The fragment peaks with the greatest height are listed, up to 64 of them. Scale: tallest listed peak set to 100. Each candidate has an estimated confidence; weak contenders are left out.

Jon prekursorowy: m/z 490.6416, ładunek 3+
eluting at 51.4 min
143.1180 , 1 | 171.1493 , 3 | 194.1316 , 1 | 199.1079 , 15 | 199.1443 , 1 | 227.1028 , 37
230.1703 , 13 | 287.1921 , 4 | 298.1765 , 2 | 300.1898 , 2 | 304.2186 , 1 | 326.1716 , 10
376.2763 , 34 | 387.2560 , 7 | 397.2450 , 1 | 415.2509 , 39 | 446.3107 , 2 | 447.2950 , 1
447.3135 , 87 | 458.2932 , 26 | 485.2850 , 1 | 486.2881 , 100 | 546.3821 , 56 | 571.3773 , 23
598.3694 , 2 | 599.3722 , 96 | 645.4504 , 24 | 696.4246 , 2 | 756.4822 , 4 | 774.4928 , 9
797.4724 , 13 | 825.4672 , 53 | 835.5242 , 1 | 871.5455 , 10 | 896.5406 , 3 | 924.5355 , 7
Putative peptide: [TMT6plex]-GQALPEVVAK[TMT6plex]
Confidence: 99%
Competing matches: none found
Calculated monoisotopic mass: 1468.9019 Da
Bonds covered: 9 of 9
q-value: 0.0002
Protein's organism: Mus musculus
Residues the ladder does not order: none
Peak identities:
376.2763	y1
447.3135	y2
546.3821	y3
645.4504	y4
774.4928	y5
871.5455	y6
287.1921	b1
415.2509	b2
486.2881	b3
599.3722	b4
696.4246	b5
825.4672	b6
924.5355	b7
756.4822	y5-18
387.2560	a2
458.2932	a3
571.3773	a4
797.4724	a6
896.5406	a7
171.1493	int. VV-28
199.1079	int. PE-28
199.1443	int. VV
227.1028	int. PE
326.1716	int. PEV
230.1703	whole tag

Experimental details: Organism: Mus musculus. Experimental condition: run type: fraction series; material: liver; genotype: Hlcs floxed; time: 24 h fasted; tmt mix: eGFP-injected control and iCre-injected Hlcs liver knockout; fraction: 4. Enzyme used for proteolysis: trypsin. Measured on Orbitrap Fusion Lumos (HCD).